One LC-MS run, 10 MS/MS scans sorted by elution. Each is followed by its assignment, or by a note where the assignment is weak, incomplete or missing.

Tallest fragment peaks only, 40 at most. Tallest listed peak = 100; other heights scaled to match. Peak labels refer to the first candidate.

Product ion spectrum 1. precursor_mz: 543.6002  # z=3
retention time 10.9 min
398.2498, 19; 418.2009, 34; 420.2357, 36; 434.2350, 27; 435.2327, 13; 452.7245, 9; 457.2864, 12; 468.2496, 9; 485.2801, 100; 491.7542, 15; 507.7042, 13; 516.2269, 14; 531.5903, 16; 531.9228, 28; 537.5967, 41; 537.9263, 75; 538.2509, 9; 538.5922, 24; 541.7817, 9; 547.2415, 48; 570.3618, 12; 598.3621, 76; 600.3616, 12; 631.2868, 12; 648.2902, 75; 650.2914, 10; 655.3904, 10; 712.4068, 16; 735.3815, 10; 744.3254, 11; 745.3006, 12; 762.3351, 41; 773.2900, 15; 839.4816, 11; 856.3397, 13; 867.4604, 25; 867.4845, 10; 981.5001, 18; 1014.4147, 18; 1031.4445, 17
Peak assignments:
- 418.2009: y3+
- 547.2415: y4+
- 648.2902: y5+
- 762.3351: y6+
- 1031.4445: y9+
- 516.2269: y9++
- 398.2498: b3+
- 485.2801: b4+
- 598.3621: b5+
- 655.3904: b6+
- 867.4604: b8+
- 434.2350: b8++
- 981.5001: b9+
- 541.7817: b10++
- 744.3254: y6-H2O+
- 745.3006: y6-NH3+
- 856.3397: y7-NH3+
- 1014.4147: y9-NH3+
- 507.7042: y9-NH3++
- 468.2496: b4-NH3+
- 457.2864: a4+
- 537.5967: precursor-H2O+++
- 537.9263: precursor-NH3+++
Interpretation: RLQSIGTE(-18.01)NTEENR (confidence 0.60); else RLQSIGT(-18.01)ENTEENR (confidence 0.30)

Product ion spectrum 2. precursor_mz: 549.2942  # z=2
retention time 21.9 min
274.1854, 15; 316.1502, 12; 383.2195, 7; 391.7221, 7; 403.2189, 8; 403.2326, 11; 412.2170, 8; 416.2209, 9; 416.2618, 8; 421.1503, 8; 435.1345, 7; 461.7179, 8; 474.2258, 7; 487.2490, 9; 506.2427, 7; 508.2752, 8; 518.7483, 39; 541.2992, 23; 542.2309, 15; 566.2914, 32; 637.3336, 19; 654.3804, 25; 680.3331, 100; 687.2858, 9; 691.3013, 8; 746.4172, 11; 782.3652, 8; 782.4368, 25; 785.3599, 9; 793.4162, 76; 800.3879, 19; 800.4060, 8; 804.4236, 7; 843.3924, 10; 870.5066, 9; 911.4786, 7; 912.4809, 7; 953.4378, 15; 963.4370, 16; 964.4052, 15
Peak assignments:
- 541.2992: y5+
- 654.3804: y6+
- 782.4368: y7+
- 391.7221: y7++
- 911.4786: y8+
- 316.1502: b3+
- 912.4809: y8+ M+1
Interpretation: SVEQLPAEPK (confidence 0.75); else none of these (confidence 0.25)

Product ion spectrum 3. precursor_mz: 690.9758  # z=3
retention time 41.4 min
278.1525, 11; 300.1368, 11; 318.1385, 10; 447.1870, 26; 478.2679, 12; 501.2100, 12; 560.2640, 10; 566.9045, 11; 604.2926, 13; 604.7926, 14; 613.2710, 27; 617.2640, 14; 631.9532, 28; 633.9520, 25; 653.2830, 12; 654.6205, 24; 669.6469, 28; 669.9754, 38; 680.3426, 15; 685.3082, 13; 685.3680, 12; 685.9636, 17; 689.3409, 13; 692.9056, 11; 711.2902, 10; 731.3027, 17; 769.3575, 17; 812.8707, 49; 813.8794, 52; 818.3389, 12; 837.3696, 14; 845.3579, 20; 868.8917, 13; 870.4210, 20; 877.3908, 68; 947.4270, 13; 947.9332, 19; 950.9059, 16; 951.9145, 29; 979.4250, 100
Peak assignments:
- 278.1525: y2+
- 478.2679: y4+
- 604.2926: y10++
- 689.3409: y12++
- 769.3575: y13++
- 812.8707: y14++
- 877.3908: y15++
- 950.9059: y16++
- 979.4250: y17++
- 653.2830: y17+++
- 447.1870: b4+
- 501.2100: b9++
- 680.3426: y12-H2O++
- 868.8917: y15-NH3++
- 947.4270: y17-CH4SO++
- 300.1368: b3-H2O+
- 731.3027: b13-H2O++
- 669.6469: precursor-CH4SO+++
- 685.3082: precursor-NH3+++
- 604.7926: y10++ M+1
- 669.9754: precursor-CH4SO+++ M+1
- 947.9332: y17-CH4SO++ M+1
Interpretation: LGM(+15.99)ESC(+57.02)GIHETTFNSIMK (confidence 0.99)
Modifications: oxidation on M3 and carbamidomethylation on C6
Monoisotopic mass: 2069.9220 Da
Intensity explained: 61%
Backbone bonds with an ion: 10 of 17
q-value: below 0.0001

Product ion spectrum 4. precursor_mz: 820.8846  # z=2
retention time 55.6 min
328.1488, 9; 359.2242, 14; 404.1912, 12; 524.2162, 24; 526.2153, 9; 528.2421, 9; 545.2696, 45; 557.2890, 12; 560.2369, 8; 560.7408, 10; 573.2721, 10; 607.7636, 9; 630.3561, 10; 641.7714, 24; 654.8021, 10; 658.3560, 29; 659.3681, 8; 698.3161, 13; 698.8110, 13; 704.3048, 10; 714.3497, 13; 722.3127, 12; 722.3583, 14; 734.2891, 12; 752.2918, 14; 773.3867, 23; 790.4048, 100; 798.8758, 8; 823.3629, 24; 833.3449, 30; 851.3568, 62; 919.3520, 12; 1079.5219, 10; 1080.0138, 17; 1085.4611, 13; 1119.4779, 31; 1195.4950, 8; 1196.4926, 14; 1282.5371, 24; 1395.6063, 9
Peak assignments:
- 359.2242: y3+
- 790.4048: y7+
- 524.2162: b4+
- 722.3127: b6+
- 851.3568: b7+
- 1119.4779: b10+
- 1282.5371: b11+
- 1395.6063: b12+
- 773.3867: y7-NH3+
- 704.3048: b6-H2O+
- 833.3449: b7-H2O+
- 823.3629: a7+
- 328.1488: int PTE
- 545.2696: int PGNYI
- 658.3560: int PGNYII
Interpretation: VTYC(+57.02)PTEPGNYIIN (confidence 0.90)
Modifications: carbamidomethylation on C4
Monoisotopic mass: 1639.7552 Da
Intensity explained: 60%
Backbone bonds with an ion: 6 of 13
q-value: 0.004

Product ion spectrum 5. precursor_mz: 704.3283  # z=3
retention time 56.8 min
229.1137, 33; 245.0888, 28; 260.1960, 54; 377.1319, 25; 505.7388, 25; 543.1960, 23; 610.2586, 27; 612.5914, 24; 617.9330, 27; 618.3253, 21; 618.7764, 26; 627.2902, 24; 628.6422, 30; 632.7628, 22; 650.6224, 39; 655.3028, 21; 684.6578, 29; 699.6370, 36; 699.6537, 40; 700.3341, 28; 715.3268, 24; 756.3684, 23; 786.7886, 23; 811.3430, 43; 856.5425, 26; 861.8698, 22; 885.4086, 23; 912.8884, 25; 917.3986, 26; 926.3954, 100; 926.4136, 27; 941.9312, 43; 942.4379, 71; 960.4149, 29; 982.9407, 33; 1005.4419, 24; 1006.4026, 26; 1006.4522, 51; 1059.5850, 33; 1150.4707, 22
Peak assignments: -
Interpretation: no peptide assigned

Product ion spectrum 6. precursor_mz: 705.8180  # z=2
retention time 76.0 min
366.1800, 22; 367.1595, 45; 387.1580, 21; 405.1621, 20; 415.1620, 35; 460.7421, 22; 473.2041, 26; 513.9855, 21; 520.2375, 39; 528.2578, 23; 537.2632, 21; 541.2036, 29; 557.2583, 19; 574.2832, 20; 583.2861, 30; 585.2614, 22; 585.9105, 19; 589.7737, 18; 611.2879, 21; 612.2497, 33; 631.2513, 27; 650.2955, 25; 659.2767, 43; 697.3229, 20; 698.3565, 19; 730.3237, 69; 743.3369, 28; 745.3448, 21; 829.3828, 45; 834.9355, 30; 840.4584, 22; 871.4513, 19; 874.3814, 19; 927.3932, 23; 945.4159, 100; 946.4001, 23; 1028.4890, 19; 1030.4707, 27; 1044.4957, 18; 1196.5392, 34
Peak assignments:
- 367.1595: y3+
- 537.2632: y5+
- 743.3369: b7+
- 874.3814: b8+
- 945.4159: b9+
- 1044.4957: b10+
- 520.2375: y5-NH3+
- 650.2955: y6-H2O+
- 541.2036: b5-H2O+
- 612.2497: b6-H2O+
- 927.3932: b9-H2O+
- 697.3229: precursor-NH3++
- 415.1620: int PDMA
Interpretation: SQPDMAIMAVNSF (confidence 0.65); else none of these (confidence 0.35)

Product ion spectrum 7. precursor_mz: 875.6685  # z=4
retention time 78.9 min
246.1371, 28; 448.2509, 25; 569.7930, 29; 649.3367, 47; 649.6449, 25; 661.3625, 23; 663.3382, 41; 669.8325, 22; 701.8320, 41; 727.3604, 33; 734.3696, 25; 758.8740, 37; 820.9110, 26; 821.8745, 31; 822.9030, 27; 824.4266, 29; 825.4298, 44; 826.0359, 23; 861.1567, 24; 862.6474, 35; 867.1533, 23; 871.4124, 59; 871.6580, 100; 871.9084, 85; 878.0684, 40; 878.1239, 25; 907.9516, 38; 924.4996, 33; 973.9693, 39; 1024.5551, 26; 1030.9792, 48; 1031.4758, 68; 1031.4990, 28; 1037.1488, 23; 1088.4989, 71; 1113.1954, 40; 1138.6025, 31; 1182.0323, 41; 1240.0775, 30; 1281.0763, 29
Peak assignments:
- 701.8320: y10++
- 907.9516: y13++
- 1030.9792: y15++
- 1088.4989: y16++
- 826.0359: y18+++
- 1024.5551: b9+
- 1138.6025: b10+
- 569.7930: b10++
- 871.4124: precursor-NH3++++
- 871.6580: precursor-NH3++++ M+1
- 871.9084: precursor-NH3++++ M+2
- 1031.4758: y15++ M+1
Interpretation: YPIEHGIITNWDDMEK(+42.01)IWHHTFYNELR (confidence 0.40); else none of these (confidence 0.60)

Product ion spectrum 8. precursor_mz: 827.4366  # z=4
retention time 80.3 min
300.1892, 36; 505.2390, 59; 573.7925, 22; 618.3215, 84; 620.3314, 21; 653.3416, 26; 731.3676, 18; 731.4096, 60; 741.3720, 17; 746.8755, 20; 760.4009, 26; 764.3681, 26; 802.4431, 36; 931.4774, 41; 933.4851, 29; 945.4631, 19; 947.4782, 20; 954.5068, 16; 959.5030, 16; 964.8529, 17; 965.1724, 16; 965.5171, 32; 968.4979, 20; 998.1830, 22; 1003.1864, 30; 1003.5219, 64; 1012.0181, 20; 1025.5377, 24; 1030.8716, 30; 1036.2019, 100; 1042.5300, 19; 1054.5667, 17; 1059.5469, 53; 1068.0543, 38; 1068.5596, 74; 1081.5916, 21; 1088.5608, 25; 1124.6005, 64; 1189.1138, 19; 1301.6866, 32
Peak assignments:
- 505.2390: y4+
- 618.3215: y5+
- 731.4096: y6+
- 802.4431: y7+
- 931.4774: y8+
- 1059.5469: y9+
- 968.4979: y16++
- 1081.5916: y18++
- 964.8529: y24+++
- 1003.1864: y25+++
- 1036.2019: y26+++
- 300.1892: b3+
- 947.4782: b16++
- 1068.0543: b18++
- 1124.6005: b19++
- 1042.5300: y9-NH3+
- 959.5030: y16-H2O++
- 1003.5219: y25+++ M+1
- 1068.5596: b18++ M+1
Interpretation: SIVDYKPNLDLLEQQHQLIQEALIFD(-18.01)NK (confidence 0.35); else none of these (confidence 0.65)

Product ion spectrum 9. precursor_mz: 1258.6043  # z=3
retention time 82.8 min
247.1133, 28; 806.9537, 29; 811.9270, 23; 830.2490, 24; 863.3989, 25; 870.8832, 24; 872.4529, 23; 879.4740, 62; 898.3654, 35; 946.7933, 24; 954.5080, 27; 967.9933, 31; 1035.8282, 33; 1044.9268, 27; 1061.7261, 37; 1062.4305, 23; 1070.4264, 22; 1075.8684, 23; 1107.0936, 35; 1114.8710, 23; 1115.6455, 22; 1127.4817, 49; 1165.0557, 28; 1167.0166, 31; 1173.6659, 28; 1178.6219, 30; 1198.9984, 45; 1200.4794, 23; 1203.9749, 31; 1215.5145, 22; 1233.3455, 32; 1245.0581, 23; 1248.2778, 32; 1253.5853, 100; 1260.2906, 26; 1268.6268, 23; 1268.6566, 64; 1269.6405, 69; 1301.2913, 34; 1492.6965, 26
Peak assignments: -
Interpretation: no peptide assigned

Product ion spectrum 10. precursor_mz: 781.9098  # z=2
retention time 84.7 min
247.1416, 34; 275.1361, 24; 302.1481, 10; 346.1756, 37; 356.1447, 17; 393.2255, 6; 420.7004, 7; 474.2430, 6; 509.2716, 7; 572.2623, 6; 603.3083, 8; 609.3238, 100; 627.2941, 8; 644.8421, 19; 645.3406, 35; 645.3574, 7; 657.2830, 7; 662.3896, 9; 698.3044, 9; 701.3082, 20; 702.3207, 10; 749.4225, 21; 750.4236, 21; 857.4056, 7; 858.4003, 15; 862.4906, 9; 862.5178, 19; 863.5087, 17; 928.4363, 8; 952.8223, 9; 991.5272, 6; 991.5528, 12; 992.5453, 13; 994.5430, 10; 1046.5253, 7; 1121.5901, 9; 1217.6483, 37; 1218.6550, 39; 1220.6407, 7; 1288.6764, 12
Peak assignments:
- 662.3896: y6+
- 749.4225: y7+
- 862.5178: y8+
- 991.5528: y9+
- 1217.6483: y11+
- 609.3238: y11++
- 1288.6764: y12+
- 644.8421: y12++
- 275.1361: b2+
- 346.1756: b3+
- 572.2623: b5+
- 701.3082: b6+
- 645.3574: y6-NH3+
- 247.1416: a2+
- 356.1447: int PEE
- 627.2941: int PEEISA
- 1218.6550: y11+ M+1
Interpretation: (+26.02)-TFAPEEISAMVLTK (confidence 0.40); else none of these (confidence 0.60)

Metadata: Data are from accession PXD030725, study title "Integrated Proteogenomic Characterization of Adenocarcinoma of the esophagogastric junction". organism=Homo sapiens. Recorded for this sample: material: esophagogastric junction tissue. Cleavage enzyme: trypsin. Instrument | autoflex.